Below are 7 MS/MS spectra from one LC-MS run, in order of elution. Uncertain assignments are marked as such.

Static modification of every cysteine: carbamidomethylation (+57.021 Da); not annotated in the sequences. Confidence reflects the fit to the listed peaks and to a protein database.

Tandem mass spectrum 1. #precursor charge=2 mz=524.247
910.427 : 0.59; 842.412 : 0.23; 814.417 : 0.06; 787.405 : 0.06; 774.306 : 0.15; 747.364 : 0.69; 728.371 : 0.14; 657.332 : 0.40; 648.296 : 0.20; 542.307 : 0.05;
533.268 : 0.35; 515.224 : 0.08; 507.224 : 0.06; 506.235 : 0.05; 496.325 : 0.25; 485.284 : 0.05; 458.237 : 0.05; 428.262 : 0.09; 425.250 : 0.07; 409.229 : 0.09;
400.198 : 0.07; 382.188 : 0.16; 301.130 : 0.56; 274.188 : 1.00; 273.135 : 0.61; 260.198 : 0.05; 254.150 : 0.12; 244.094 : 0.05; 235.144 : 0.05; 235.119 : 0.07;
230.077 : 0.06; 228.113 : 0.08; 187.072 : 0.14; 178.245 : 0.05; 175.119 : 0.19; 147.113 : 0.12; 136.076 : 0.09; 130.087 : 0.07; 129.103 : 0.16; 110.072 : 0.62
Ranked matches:
#1 HYVDGSDVR (secure)
Fragment annotation:
imm(H)	110.072
imm(Y)	136.076
y1	175.119
a2	273.135
y2	274.188
b2	301.130
b3-H2O	382.188
b3	400.198
y4-H2O	458.237
b4	515.224
y5	533.268
y6	648.296
y7	747.364
b7	774.306
y8	910.427

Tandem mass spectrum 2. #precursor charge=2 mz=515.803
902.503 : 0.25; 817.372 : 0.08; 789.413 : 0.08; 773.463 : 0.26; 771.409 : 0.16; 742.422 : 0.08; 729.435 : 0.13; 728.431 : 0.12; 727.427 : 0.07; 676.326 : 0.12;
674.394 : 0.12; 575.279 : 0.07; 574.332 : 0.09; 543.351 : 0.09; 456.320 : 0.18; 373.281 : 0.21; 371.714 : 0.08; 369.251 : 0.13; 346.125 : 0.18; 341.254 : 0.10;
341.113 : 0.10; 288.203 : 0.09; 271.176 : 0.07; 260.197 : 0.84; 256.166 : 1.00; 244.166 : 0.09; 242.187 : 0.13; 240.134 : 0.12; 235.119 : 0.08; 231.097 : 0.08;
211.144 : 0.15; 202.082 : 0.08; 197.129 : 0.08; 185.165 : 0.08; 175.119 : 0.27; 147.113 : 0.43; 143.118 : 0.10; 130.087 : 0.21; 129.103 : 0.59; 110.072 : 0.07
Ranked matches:
#1 KEVMSPVIK (secure)
Fragment annotation:
y1-H2O	129.103
y1-NH3	130.087
y1	147.113
b2-H2O	240.134
y2-H2O	242.187
y2	260.197
y3-H2O	341.254
y4	456.320
y5	543.351
y6	674.394
b7	771.409
y7	773.463
y8	902.503

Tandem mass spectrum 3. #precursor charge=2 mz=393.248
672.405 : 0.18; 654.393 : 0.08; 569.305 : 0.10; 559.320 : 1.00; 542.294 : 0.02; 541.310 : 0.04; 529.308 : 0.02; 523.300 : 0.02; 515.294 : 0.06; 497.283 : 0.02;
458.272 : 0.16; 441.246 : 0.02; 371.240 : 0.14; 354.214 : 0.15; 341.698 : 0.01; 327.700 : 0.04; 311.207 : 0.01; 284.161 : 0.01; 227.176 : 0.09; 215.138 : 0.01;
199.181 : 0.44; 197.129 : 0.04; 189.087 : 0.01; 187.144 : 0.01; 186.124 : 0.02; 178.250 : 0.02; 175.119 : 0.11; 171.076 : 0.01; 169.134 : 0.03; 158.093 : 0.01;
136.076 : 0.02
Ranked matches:
#1 LLTSPVR (secure)
Fragment annotation:
y1-NH3	158.093
PV-CO internal	169.134
TS-H2O internal	171.076
y1	175.119
LT-CO internal	187.144
TS internal	189.087
PV internal	197.129
a2	199.181
LT internal	215.138
b2	227.176
SPV internal	284.161
y6-H2O^2	327.700
y3-NH3	354.214
y3	371.240
y4-NH3	441.246
y4	458.272
y5-H2O	541.310
y5-NH3	542.294
y5	559.320
y6-H2O	654.393
y6	672.405

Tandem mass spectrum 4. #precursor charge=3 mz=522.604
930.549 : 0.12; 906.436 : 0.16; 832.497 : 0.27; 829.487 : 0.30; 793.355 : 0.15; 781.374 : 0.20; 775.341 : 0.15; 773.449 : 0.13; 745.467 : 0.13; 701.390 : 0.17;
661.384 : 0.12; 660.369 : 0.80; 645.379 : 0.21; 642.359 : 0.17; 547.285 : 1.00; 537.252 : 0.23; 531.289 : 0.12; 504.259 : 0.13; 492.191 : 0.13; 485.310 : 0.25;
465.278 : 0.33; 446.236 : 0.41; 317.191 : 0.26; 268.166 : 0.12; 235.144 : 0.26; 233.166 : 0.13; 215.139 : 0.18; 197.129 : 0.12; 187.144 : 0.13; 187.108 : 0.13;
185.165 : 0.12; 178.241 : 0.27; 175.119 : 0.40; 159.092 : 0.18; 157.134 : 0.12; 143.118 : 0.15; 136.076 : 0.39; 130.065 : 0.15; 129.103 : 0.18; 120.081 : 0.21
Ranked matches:
#1 EKFDSWLLTEAAR (secure)
Fragment annotation:
imm(F)	120.081
imm(W)	159.092
y1	175.119
LT-CO internal	187.144
LT-H2O internal	197.129
LT internal	215.139
y3	317.191
y4	446.236
y5	547.285
y6-H2O	642.359
y6	660.369
y7	773.449
b6-H2O	775.341
b6	793.355
b7	906.436

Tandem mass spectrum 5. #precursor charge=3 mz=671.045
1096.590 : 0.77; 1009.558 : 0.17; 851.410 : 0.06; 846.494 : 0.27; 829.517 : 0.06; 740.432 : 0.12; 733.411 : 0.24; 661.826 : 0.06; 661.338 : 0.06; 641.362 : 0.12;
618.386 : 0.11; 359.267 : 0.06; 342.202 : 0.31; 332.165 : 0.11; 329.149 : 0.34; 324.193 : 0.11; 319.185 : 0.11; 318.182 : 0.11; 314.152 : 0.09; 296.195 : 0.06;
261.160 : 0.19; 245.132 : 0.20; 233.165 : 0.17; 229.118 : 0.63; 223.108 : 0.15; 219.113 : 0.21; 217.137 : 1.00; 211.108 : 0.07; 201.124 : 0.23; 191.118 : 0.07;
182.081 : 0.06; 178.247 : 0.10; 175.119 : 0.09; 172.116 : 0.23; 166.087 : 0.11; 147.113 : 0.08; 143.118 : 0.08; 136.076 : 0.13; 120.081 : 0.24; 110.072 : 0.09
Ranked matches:
#1 RLEEIVGQEQAVQSILAK (uncertain)
Fragment annotation:
y1	147.113
b3-H2O^2	191.118
y2-NH3	201.124
b5	641.362
y14-H2O^2	733.411
b6	740.432
y8	829.517
Further peaks fit a co-eluting peptide: MISYLDTSALVK/2 at m/z 670.86, with b2 245.132, b3 332.165, y3 359.267, y6 618.386, y8 846.494, y9 1009.558, y10 1096.590

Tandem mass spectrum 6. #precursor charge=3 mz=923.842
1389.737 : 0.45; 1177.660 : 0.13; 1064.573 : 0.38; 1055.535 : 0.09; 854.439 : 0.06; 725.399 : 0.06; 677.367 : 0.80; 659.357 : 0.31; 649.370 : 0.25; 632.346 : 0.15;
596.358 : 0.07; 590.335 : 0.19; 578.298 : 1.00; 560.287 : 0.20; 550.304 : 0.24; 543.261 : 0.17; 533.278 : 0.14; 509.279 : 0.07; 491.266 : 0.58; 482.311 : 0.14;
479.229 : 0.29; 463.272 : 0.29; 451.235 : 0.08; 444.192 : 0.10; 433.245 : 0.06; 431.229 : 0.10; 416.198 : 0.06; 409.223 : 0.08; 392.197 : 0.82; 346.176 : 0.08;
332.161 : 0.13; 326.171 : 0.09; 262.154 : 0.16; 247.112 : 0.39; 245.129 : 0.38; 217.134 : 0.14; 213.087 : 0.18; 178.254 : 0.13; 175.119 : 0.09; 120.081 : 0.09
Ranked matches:
#1 LTADLAAAGVDGLIVPDLPLEENPPLR (probable)
Fragment annotation:
y1	175.119
y4	482.311
y5	596.358
y6	725.399
y7	854.439
b12	1055.535
y9	1064.573
y10	1177.660
y12	1389.737

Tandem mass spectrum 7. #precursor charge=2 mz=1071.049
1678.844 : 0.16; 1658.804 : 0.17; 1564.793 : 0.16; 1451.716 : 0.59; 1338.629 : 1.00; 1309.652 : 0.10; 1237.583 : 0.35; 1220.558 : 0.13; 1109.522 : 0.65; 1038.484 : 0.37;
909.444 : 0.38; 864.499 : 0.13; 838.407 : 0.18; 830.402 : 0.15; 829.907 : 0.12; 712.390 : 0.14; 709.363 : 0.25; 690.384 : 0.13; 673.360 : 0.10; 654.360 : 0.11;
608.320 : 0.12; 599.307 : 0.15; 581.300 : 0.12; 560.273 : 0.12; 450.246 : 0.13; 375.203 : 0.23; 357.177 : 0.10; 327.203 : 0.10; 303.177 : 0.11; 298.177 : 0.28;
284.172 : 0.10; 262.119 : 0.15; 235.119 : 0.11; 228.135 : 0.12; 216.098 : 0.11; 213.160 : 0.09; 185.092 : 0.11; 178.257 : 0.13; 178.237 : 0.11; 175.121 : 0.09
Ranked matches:
#1 TTLFNLLTQAEAETSAFAGR (secure)
Fragment annotation:
y1	175.121
b2-H2O	185.092
NL internal	228.135
FN internal	262.119
b3-H2O	298.177
y3	303.177
LFN internal	375.203
y4	450.246
b5-NH3	560.273
y6	608.320
b6-NH3	673.360
b6	690.384
y7	709.363
y8	838.407
y9	909.444
y10	1038.484
y11	1109.522
y12-NH3	1220.558
y12	1237.583
y13	1338.629
y14	1451.716
y15	1564.793
y16	1678.844

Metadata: Organism: Moorella thermoacetica ATCC 39073. Proteomics of the Moorella thermoacetica-CdS photosynthetic biohybrid system, aiming to clarify electron transport, CO2 fixation and energy production. The sample was digested using trypsin. Acquisition: HCD on Orbitrap Fusion Lumos.